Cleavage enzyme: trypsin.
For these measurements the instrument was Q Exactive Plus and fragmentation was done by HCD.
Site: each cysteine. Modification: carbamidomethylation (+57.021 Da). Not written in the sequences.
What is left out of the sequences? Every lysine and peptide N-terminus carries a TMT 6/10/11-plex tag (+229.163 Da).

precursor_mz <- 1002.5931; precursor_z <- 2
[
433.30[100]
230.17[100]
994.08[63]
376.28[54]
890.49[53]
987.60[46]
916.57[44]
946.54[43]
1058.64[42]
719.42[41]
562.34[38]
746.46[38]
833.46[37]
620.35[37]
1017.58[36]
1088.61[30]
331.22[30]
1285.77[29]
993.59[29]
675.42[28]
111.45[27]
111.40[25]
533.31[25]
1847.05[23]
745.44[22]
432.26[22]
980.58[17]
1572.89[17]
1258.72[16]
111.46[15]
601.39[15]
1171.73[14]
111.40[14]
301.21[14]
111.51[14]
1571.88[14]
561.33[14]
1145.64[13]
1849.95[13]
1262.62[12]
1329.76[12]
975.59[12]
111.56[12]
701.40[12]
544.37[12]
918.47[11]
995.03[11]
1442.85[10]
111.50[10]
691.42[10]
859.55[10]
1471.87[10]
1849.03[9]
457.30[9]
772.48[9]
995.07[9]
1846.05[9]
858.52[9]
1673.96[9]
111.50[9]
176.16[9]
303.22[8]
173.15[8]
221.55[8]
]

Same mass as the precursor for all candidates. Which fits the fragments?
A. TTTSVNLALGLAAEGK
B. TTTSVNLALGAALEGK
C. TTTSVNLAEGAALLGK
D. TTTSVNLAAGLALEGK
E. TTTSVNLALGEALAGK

Option D. In terms of matched b and y ions, the counts are 20 for A, 24 for B, 18 for C, 27 for D and 18 for E.

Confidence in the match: high
What each peak is: 376.28 y1 +K, 433.30 y2 +G, 562.34 y3 +E, 675.42 y4 +L, 746.46 y5 +A, 859.55 y6 +L, 916.57 y7 +G, 987.60 y8 +A, 1058.64 y9 +A, 1171.73 y10 +L, 1285.77 y11 +N, 1471.87 y13 +SV, 1673.96 y15 +TT, 331.22 b1 +T, 432.26 b2 +T, 533.31 b3 +T, 620.35 b4 +S, 719.42 b5 +V, 833.46 b6 +N, 946.54 b7 +L, 1017.58 b8 +A, 1088.61 b9 +A, 1145.64 b10 +G, 1258.72 b11 +L, 1329.76 b12 +A, 1442.85 b13 +L, 1571.88 b14 +E, 701.40 b5-H2O, 303.22 a1, 691.42 a5, 993.59 parent-H2O^2, 994.08 parent-NH3^2, 230.17 intact tag, 1572.89 b14 13C